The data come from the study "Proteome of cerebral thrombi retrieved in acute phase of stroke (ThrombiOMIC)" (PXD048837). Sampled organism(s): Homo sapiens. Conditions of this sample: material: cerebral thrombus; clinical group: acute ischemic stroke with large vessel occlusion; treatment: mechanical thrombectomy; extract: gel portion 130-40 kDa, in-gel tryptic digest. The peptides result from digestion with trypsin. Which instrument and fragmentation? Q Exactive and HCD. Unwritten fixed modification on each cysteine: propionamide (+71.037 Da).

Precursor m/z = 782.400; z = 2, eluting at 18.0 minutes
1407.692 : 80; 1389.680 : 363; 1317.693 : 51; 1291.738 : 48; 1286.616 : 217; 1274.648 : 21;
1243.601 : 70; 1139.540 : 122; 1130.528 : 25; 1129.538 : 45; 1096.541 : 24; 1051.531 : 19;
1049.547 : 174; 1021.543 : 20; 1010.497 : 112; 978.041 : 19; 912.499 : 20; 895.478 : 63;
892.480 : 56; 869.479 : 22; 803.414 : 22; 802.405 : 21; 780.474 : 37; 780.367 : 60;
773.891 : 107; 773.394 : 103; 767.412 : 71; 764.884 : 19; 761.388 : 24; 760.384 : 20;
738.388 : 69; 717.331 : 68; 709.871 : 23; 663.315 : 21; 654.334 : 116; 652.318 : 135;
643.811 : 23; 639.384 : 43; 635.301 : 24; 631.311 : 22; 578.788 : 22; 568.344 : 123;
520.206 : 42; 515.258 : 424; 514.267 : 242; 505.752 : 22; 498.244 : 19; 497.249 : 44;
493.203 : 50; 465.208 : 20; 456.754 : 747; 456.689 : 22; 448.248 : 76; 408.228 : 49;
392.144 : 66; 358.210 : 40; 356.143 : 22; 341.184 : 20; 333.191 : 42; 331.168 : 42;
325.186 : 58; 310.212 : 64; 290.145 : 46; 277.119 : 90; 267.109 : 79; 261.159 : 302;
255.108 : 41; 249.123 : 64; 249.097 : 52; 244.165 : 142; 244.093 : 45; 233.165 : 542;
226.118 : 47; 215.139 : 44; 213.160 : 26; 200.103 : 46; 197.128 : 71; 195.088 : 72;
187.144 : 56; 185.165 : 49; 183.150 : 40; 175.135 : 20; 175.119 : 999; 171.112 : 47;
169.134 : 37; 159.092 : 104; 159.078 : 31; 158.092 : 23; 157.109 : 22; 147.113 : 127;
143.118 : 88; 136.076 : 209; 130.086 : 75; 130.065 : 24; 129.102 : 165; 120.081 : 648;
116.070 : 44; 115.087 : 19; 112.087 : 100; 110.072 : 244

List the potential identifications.
FIFEDQIRPQDR
Confidence: confident, 99%

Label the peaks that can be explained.
112.087 = imm. R-NH3; 120.081 = imm. F; 157.109 = y_1-H2O; 158.092 = y_1-NH3; 175.119 = y_1; 226.118 = internal-PQ; 233.165 = a_2; 244.093 = internal-DQ; 249.123 = internal-FE-CO; 261.159 = b_2; 277.119 = internal-FE; 290.145 = y_2; 392.144 = internal-FED; 408.228 = b_3; 456.754 = y_7 2+; 497.249 = y_4-H2O; 505.752 = y_8-NH3 2+; 514.267 = y_8 2+; 515.258 = y_4; 520.206 = internal-FEDQ; 578.788 = y_9 2+; 643.811 = y_10-NH3 2+; 652.318 = y_10 2+; 654.334 = y_5-NH3; 767.412 = y_6-NH3; 773.394 = precursor-H2O 2+; 773.891 = precursor-NH3 2+; 895.478 = y_7-NH3; 912.499 = y_7; 1010.497 = y_8-NH3; 1021.543 = a_8; 1049.547 = b_8; 1139.540 = y_9-NH3; 1274.648 = b_10; 1286.616 = y_10-NH3; 1389.680 = b_11

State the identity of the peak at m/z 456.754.
What appears at m/z 456.754 is y_7 2+, namely the last 7 residues (QIRPQDR), charge 2+.

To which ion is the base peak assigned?
The signal at m/z 175.119 corresponds to y_1, namely the last residue (R), charge 1+.

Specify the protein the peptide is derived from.
Band 3 anion transport protein (SLC4A1, P02730), residues 139 to 150.

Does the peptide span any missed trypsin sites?
No missed cleavages.